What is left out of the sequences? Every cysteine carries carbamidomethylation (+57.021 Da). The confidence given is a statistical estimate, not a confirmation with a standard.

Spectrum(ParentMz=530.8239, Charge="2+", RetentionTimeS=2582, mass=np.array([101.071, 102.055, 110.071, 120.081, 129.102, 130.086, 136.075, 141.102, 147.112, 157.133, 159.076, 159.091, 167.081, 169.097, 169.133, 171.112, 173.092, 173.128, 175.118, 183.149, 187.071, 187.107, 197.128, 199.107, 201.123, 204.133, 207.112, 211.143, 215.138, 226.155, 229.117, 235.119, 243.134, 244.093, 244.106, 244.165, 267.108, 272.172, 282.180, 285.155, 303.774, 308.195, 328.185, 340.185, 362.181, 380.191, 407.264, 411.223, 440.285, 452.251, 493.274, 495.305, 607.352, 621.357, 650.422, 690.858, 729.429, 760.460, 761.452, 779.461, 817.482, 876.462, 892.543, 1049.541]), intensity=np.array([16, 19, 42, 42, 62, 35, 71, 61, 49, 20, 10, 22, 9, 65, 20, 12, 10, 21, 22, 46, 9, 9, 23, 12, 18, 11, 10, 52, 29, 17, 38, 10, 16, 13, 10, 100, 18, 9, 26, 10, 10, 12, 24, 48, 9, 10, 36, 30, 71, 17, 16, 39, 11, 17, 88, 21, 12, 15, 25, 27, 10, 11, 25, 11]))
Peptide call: APLEPIPVPK
Probability: 0.99
Mods: none; Formula: C51H85N11O13; Monoisotopic mass: 1059.6328 Da; Mass error: +0.4 ppm; Share of listed intensity explained: 51%; Neutral mass: 1059.633 Da; Stretches of unproven order: P5-I6, P7-V8
Peaks accounted for: 147.11 -> y1 | 244.17 -> y2 | 440.29 -> y4 | 650.42 -> y6 | 779.46 -> y7 | 892.54 -> y8 | 495.31 -> y9^2 | 169.10 -> b2 | 282.18 -> b3 | 411.22 -> b4 | 621.36 -> b6 | 817.48 -> b8 | 129.10 -> y1-H2O | 130.09 -> y1-NH3 | 226.16 -> y2-H2O | 761.45 -> y7-H2O | 141.10 -> a2 | 308.20 -> internal-PIP | 340.19 -> internal-PLE | 407.26 -> internal-PIPV | 102.06 -> E immonium

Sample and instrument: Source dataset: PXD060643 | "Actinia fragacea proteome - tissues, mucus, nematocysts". Biological source: Actinia fragacea. Experimental condition: extract: SDT buffer protein extract, trypsin digest. Enzymatic digestion was performed using trypsin. Spectra from Q Exactive HF, fragmentation method HCD.